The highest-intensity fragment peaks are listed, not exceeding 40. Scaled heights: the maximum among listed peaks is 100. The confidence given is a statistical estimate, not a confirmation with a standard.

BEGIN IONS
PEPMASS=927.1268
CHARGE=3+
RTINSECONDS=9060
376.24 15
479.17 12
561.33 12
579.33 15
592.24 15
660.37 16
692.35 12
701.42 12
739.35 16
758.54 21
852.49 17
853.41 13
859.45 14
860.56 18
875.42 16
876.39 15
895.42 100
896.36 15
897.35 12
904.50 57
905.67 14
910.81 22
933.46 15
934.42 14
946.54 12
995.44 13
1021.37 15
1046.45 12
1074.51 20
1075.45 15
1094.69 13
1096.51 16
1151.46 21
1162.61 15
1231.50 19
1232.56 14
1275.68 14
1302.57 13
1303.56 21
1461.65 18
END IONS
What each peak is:
m/z 479.17: y4
m/z 561.33: b3
m/z 592.24: y5
m/z 660.37: b4
m/z 692.35: y13-H2O(2+)
m/z 701.42: y13(2+)
m/z 739.35: y6
m/z 875.42: b7
m/z 876.39: y7
m/z 933.46: y8
m/z 946.54: b8
m/z 1021.37: b20(2+)
m/z 1046.45: y9
m/z 1074.51: b10
m/z 1075.45: b10 13C
m/z 1094.69: b21(2+)
m/z 1151.46: b22(2+) or y24-NH3(2+)
m/z 1231.50: y11
m/z 1232.56: y11 13C
m/z 1302.57: y12
m/z 1303.56: b25(2+)
Possible sequences: {"[+229.1629]-TMVVSGAAGAC[+57.0215]GSVAGQIGHFLGC[+57.0215]SR": 0.99}
Mods: a TMT 6/10/11-plex tag on the N-terminus, carbamidomethylation on C11 and carbamidomethylation on C24 | Chemical formula: C113[13C]4H192N35[15N]O36S3 | Calculated monoisotopic mass: 2778.3567 Da | Mass error: +0.7 ppm | Intensity explained: 43% | Bonds covered: 15 of 25 | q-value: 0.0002 | Protein's organism: Homo sapiens | Residues whose order the peaks leave open: T1-V3, S5-A7, G9-A10, C11-S13, G16-Q17, G23-S25

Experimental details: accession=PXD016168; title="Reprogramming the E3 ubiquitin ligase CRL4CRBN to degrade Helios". Organism of origin: Homo sapiens. Recorded for this sample: run type: fraction series; strain: Jurkat; material: cells; health: T-cell acute lymphoblastic leukemia cell line; time: 4 hours; tmt channels: vehicle (DMSO) x3, ALV1 1 µM, ALV2 1 µM; fraction: 4. Digestion enzyme: trypsin. MS instrument: Orbitrap Fusion Lumos | fragmentation: CID. Fragment m/z values are accurate only to about 0.5.